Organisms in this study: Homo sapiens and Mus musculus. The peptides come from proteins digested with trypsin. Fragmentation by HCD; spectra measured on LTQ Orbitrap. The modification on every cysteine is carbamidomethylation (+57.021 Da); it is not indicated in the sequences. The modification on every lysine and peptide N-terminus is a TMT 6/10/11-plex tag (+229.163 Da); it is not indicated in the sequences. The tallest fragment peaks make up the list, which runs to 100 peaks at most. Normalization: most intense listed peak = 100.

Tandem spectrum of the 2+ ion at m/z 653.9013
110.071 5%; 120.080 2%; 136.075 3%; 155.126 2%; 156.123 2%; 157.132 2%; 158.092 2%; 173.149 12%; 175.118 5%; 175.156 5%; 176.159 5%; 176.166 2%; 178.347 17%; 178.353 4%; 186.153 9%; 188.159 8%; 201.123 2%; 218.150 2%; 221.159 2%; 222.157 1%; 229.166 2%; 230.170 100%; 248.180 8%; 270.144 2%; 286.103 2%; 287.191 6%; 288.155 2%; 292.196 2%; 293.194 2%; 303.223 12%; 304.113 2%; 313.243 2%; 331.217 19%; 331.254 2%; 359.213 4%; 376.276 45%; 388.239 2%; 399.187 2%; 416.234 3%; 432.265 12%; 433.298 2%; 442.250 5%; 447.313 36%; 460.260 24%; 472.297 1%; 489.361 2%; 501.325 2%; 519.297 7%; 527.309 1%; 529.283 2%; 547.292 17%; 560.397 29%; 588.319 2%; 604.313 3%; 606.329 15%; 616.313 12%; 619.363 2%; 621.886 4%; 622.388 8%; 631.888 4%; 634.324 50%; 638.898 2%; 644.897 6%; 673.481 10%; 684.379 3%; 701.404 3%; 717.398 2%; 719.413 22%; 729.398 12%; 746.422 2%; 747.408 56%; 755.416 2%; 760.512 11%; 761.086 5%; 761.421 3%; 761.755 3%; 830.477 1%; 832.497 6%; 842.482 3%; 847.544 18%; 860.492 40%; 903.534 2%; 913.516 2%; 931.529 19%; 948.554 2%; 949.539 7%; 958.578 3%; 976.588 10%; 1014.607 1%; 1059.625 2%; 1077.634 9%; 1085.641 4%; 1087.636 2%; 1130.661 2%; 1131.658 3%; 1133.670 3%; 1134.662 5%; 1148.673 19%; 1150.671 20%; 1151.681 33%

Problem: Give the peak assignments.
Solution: {"int SL": 201.123, "cleaved tag": 230.170, "int SSL-H2O": 270.144, "int ESS-H2O": 286.103, "int SSL": 288.155, "a1": 303.223, "int ESS": 304.113, "b1": 331.217, "y1": 376.276, "a2": 432.265, "b2-H2O": 442.250, "y2": 447.313, "b2": 460.260, "a3": 519.297, "b3-H2O": 529.283, "b3": 547.292, "y3": 560.397, "a4": 606.329, "b4-H2O": 616.313, "b4": 634.324, "precursor-H2O++": 644.897, "y4": 673.481, "a5": 719.413, "b5-H2O": 729.398, "b5": 747.408, "y5": 760.512, "a6": 832.497, "b6-H2O": 842.482, "y6": 847.544, "b6": 860.492, "a7": 903.534, "b7-H2O": 913.516, "b7": 931.529, "y7-H2O": 958.578, "y7": 976.588}

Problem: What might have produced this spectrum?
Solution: TESSLLAK
Confidence in the match: almost certain, 99%